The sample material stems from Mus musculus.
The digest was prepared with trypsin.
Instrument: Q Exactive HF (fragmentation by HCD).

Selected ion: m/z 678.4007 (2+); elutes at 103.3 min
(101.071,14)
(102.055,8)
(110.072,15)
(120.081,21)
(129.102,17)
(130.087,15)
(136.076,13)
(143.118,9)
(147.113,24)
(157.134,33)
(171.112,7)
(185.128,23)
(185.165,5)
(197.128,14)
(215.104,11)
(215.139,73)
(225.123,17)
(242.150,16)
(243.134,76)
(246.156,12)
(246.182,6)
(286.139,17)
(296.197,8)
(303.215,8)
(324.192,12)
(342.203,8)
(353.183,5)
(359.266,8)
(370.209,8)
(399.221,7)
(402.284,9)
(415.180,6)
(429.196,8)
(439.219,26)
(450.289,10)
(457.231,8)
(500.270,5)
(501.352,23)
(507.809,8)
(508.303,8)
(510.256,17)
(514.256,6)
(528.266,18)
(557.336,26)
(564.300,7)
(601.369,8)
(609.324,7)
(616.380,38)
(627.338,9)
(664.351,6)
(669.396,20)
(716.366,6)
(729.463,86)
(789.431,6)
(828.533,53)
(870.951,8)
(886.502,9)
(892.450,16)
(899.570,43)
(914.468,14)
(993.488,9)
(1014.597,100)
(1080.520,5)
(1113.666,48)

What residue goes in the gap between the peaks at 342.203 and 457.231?
The distance between the peaks is 115.028, which fits the residue mass of aspartate (D), 115.027.

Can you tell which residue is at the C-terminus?
K = lysine.

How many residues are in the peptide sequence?
12 residues.

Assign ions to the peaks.
147.113: y1+
303.215: y2+
402.284: y3+
501.352: y4+
616.380: y5+
729.463: y6+
828.533: y7+
899.570: y8+
450.289: y8++
1014.597: y9+
1113.666: y10+
557.336: y10++
243.134: b2+
342.203: b3+
457.231: b4+
528.266: b5+
627.338: b6+
129.102: y1-H2O+
130.087: y1-NH3+
225.123: b2-H2O+
324.192: b3-H2O+
439.219: b4-H2O+
510.256: b5-H2O+
609.324: b6-H2O+
102.055: a1+
215.139: a2+
500.270: a5+
669.396: prec-H2O++
143.118: AV-CO internal
171.112: AV internal
215.104: VD internal
286.139: VDA internal

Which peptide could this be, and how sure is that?
ELVDAVLDVVRK [99%]

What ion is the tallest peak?
m/z 1014.597 is identified as y9+, representing the last 9 residues (DAVLDVVRK), charge 1+.

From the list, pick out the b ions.
b2, b3, b4, b5 and b6.